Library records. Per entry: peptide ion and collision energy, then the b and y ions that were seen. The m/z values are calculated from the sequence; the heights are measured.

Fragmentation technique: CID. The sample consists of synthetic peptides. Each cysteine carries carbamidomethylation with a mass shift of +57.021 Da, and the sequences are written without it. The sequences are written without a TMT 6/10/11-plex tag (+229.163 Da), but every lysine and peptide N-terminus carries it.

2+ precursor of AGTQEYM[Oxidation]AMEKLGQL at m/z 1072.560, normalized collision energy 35
mass=1007.013;height=100 "b14²⁺"
mass=914.473;height=67 "b12²⁺"
mass=857.931;height=50 "b11²⁺"
mass=716.378;height=33 "b5"
mass=787.524;height=33 "y5"
mass=879.441;height=17 "b6"
mass=916.567;height=17 "y6"
mass=942.984;height=17 "b13²⁺"
mass=1118.644;height=17 "y8"
mass=1357.597;height=17 "b10"

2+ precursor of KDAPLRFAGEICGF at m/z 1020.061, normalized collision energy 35
mass=702.455;height=100 "b2"
mass=1337.667;height=89 "y12"
mass=772.453;height=37 "b10²⁺"
mass=937.522;height=30 "b13²⁺"
mass=828.995;height=17 "b11²⁺"
mass=587.428;height=13 "b1"
mass=1266.630;height=13 "y11"
mass=773.492;height=8 "b3"
mass=1452.694;height=8 "y13"
mass=707.932;height=7 "b9²⁺"
mass=909.011;height=7 "b12²⁺"
mass=983.629;height=4 "b5"
mass=1056.493;height=4 "y9"
mass=1139.730;height=4 "b6"
mass=679.421;height=3 "b8²⁺"
mass=900.392;height=3 "y8"
mass=1357.836;height=3 "b8"
mass=383.138;height=2 "y3"
mass=643.903;height=2 "b7²⁺"
mass=870.545;height=2 "b4"
mass=1169.577;height=2 "y10"
mass=1543.900;height=2 "b10"
mass=726.851;height=1 "y13²⁺"
mass=753.324;height=1 "y7"
mass=1656.984;height=1 "b11"

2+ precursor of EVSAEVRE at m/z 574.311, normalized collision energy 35
mass=745.393;height=100 "b5"
mass=403.230;height=83 "y3"
mass=500.785;height=28 "b7²⁺"
mass=616.350;height=13 "b4"
mass=789.410;height=12 "y7"
mass=844.461;height=12 "b6"
mass=359.213;height=11 "b1"
mass=458.281;height=8 "b2"
mass=545.313;height=8 "b3"
mass=690.342;height=8 "y6"
mass=532.273;height=2 "y4"
mass=603.310;height=2 "y5"
mass=304.162;height=1 "y2"

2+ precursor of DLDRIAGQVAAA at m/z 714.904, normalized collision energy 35
mass=634.862;height=100 "b10²⁺"
mass=670.380;height=83 "b11²⁺"
mass=549.809;height=34 "b8²⁺"
mass=599.343;height=31 "b9²⁺"
mass=573.308;height=25 "b3"
mass=856.500;height=24 "y9"
mass=1084.611;height=8 "y11"
mass=345.197;height=7 "b1"
mass=700.399;height=5 "y8"
mass=1098.610;height=5 "b8"
mass=457.269;height=4 "b6²⁺"
mass=1197.679;height=4 "b9"
mass=842.493;height=3 "b5"
mass=913.530;height=3 "b6"
mass=971.527;height=3 "y10"
mass=458.281;height=2 "b2"
mass=459.256;height=2 "y5"
mass=485.780;height=2 "b7²⁺"
mass=486.267;height=2 "y10²⁺"
mass=587.315;height=2 "y7"
mass=729.409;height=2 "b4"
mass=970.552;height=2 "b7"
mass=428.754;height=1 "y9²⁺"
mass=1268.716;height=1 "b10"

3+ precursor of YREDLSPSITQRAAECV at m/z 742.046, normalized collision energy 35
mass=397.206;height=100 "b4²⁺"
mass=974.010;height=46 "b15²⁺"
mass=497.264;height=31 "b6²⁺"
mass=589.306;height=31 "b8²⁺"
mass=934.441;height=29 "y8"
mass=1431.726;height=27 "y13"
mass=909.489;height=25 "b14²⁺"
mass=1231.610;height=24 "y11"
mass=645.848;height=22 "b9²⁺"
mass=993.520;height=17 "b6"
mass=696.372;height=14 "b10²⁺"
mass=838.452;height=14 "b12²⁺"
mass=616.309;height=12 "y11²⁺"
mass=453.748;height=10 "b5²⁺"
mass=705.335;height=10 "y6"
mass=793.404;height=10 "b4"
mass=833.393;height=10 "y7"
mass=1134.557;height=10 "y10"
mass=1318.642;height=10 "y12"
mass=278.117;height=8 "y2"
mass=1047.525;height=8 "y9"
mass=339.692;height=7 "b3²⁺"
mass=760.401;height=7 "b11²⁺"
mass=275.171;height=5 "b2²⁺"
mass=549.335;height=5 "b2"
mass=873.970;height=5 "b13²⁺"
mass=906.488;height=5 "b5"
mass=545.790;height=3 "b7²⁺"
mass=1054.026;height=3 "b16²⁺"
mass=1177.605;height=3 "b8"
mass=1546.753;height=2 "y14"

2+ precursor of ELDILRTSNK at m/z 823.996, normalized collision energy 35
mass=530.837;height=100 "y7²⁺"
mass=644.893;height=76 "y9²⁺"
mass=587.324;height=75 "b3"
mass=1060.668;height=62 "y7"
mass=588.351;height=22 "y8²⁺"
mass=678.398;height=21 "y4"
mass=636.361;height=14 "b9²⁺"
mass=577.351;height=12 "y3"
mass=1288.779;height=11 "y9"
mass=359.213;height=10 "b1"
mass=700.408;height=10 "b4"
mass=969.593;height=10 "b6"
mass=1175.695;height=10 "y8"
mass=1271.716;height=10 "b9"
mass=490.319;height=8 "y2"
mass=376.276;height=7 "y1"
mass=472.297;height=7 "b2"
mass=813.492;height=7 "b5"
mass=947.584;height=7 "y6"
mass=834.500;height=6 "y5"
mass=1070.641;height=4 "b7"
mass=474.295;height=3 "y6²⁺"
mass=535.824;height=3 "b7²⁺"
mass=1157.673;height=3 "b8"
mass=579.340;height=1 "b8²⁺"

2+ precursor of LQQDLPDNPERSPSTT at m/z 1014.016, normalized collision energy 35
mass=714.398;height=100 "b4"
mass=988.469;height=95 "y9"
mass=1039.562;height=75 "b7"
mass=1313.633;height=60 "y12"
mass=827.482;height=33 "b5"
mass=1200.549;height=28 "y11"
mass=874.427;height=19 "y8"
mass=954.487;height=17 "b15²⁺"
mass=768.404;height=15 "b11²⁺"
mass=811.920;height=15 "b12²⁺"
mass=648.331;height=13 "y6"
mass=1153.605;height=12 "b8"
mass=924.535;height=9 "b6"
mass=343.254;height=8 "b1"
mass=471.313;height=8 "b2"
mass=599.371;height=8 "b3"
mass=1379.700;height=7 "b10"
mass=903.963;height=6 "b14²⁺"
mass=777.374;height=5 "y7"
mass=860.447;height=4 "b13²⁺"
mass=1428.660;height=4 "y13"
mass=657.320;height=3 "y12²⁺"
mass=842.892;height=3 "y15²⁺"
mass=1103.496;height=3 "y10"
mass=1556.719;height=3 "y14"
mass=1684.777;height=3 "y15"
mass=552.252;height=2 "y10²⁺"
mass=778.863;height=2 "y14²⁺"
mass=1622.834;height=2 "b12"
mass=492.230;height=1 "y5"

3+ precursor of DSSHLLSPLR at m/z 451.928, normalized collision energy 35
mass=328.664;height=100 "b4²⁺"
mass=585.372;height=77 "y5"
mass=385.256;height=75 "y3"
mass=472.288;height=49 "y4"
mass=519.261;height=44 "b3"
mass=656.320;height=32 "b4"
mass=441.748;height=29 "b6²⁺"
mass=698.456;height=23 "y6"
mass=432.229;height=11 "b2"
mass=485.264;height=9 "b7²⁺"
mass=505.293;height=9 "y9²⁺"
mass=418.261;height=8 "y7²⁺"
mass=175.119;height=5 "y1"
mass=345.197;height=5 "b1"
mass=590.332;height=5 "b9²⁺"
mass=293.190;height=2 "y5²⁺"
mass=349.732;height=2 "y6²⁺"
mass=461.777;height=2 "y8²⁺"
mass=533.790;height=2 "b8²⁺"
mass=769.404;height=1 "b5"

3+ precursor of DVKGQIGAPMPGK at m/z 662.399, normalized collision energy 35
mass=614.377;height=100 "b8²⁺"
mass=530.350;height=85 "y3"
mass=758.443;height=74 "y5"
mass=578.858;height=52 "b7²⁺"
mass=728.423;height=44 "b10²⁺"
mass=493.805;height=31 "b5²⁺"
mass=550.347;height=21 "b6²⁺"
mass=886.502;height=19 "y7"
mass=821.000;height=12 "y12²⁺"
mass=376.276;height=10 "y1"
mass=1227.746;height=9 "b8"
mass=433.297;height=7 "y2"
mass=829.480;height=7 "y6"
mass=345.197;height=6 "b1"
mass=265.679;height=5 "y3²⁺"
mass=771.466;height=5 "y11²⁺"
mass=999.586;height=5 "y8"
mass=401.265;height=3 "b3²⁺"
mass=429.776;height=3 "b4²⁺"
mass=805.460;height=3 "b12²⁺"
mass=1156.709;height=3 "b7"
mass=379.725;height=2 "y5²⁺"
mass=444.266;height=2 "b2"
mass=592.837;height=2 "y10²⁺"
mass=801.523;height=2 "b3"
mass=986.604;height=2 "b5"
mass=1099.688;height=2 "b6"
mass=1455.839;height=2 "b10"
mass=415.244;height=1 "y6²⁺"
mass=776.950;height=1 "b11²⁺"
mass=1184.666;height=1 "y10"

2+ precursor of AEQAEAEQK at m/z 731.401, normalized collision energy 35
mass=704.414;height=100 "y4"
mass=504.334;height=75 "y2"
mass=758.388;height=75 "b5"
mass=958.468;height=75 "b7"
mass=558.308;height=68 "b3"
mass=904.494;height=54 "y6"
mass=430.250;height=50 "b2"
mass=629.346;height=50 "b4"
mass=376.276;height=46 "y1"
mass=833.457;height=46 "y5"
mass=1032.552;height=46 "y7"
mass=829.425;height=39 "b6"
mass=1161.595;height=32 "y8"
mass=633.377;height=29 "y3"
mass=1086.526;height=29 "b8"
mass=301.207;height=21 "b1"

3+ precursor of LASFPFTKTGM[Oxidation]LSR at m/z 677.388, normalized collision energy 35
mass=844.456;height=100 "y13²⁺"
mass=928.523;height=77 "b13²⁺"
mass=648.392;height=65 "b4"
mass=343.254;height=53 "b1"
mass=808.937;height=49 "y12²⁺"
mass=691.887;height=47 "y10²⁺"
mass=828.465;height=42 "b11²⁺"
mass=726.437;height=40 "b9²⁺"
mass=885.007;height=35 "b12²⁺"
mass=501.323;height=30 "b3"
mass=414.291;height=28 "b2"
mass=569.826;height=21 "y8²⁺"
mass=765.421;height=21 "y11²⁺"
mass=892.513;height=14 "b6"
mass=519.302;height=12 "y7²⁺"
mass=579.292;height=9 "y5"
mass=754.948;height=9 "b10²⁺"
mass=375.235;height=7 "y3"
mass=745.445;height=5 "b5"
mass=993.561;height=5 "b7"
mass=1037.598;height=5 "y7"
mass=1138.645;height=5 "y8"
mass=262.151;height=2 "y2"
mass=340.673;height=2 "y6²⁺"
mass=1382.766;height=2 "y10"

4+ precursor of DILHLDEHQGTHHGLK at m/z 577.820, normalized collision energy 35
mass=546.381;height=100 "y3"
mass=744.381;height=45 "y11²⁺"
mass=534.285;height=40 "y12³⁺"
mass=686.868;height=39 "y10²⁺"
mass=683.440;height=38 "y4"
mass=813.415;height=37 "b12²⁺"
mass=342.224;height=36 "y4²⁺"
mass=376.276;height=29 "y1"
mass=468.771;height=29 "b6²⁺"
mass=354.716;height=28 "b4²⁺"
mass=489.360;height=28 "y2"
mass=458.281;height=23 "b2"
mass=533.293;height=23 "b7²⁺"
mass=571.365;height=23 "b3"
mass=622.346;height=22 "y9²⁺"
mass=708.424;height=22 "b4"
mass=800.923;height=20 "y12²⁺"
mass=607.306;height=19 "b14³⁺"
mass=665.851;height=15 "b9²⁺"
mass=655.360;height=13 "y15³⁺"
mass=936.535;height=13 "b6"
mass=694.362;height=12 "b10²⁺"
mass=588.299;height=11 "b13³⁺"
mass=542.613;height=10 "b12³⁺"
mass=553.817;height=10 "y8²⁺"
mass=645.001;height=10 "b15³⁺"
mass=345.197;height=8 "b1"
mass=411.258;height=8 "b5²⁺"
mass=415.233;height=8 "y9³⁺"
mass=601.822;height=7 "b8²⁺"
mass=463.244;height=6 "b10³⁺"
mass=496.590;height=6 "y11³⁺"
mass=617.666;height=5 "y14³⁺"
mass=821.508;height=4 "b5"
mass=1065.578;height=4 "b7"
mass=410.753;height=2 "y5²⁺"
mass=444.237;height=2 "b9³⁺"
mass=461.277;height=2 "y6²⁺"
mass=820.499;height=2 "y5"
mass=869.453;height=2 "y13²⁺"
mass=978.568;height=2 "y7"
mass=273.694;height=1 "y3²⁺"
mass=369.547;height=1 "y8³⁺"
mass=401.550;height=1 "b8³⁺"
mass=921.547;height=1 "y6"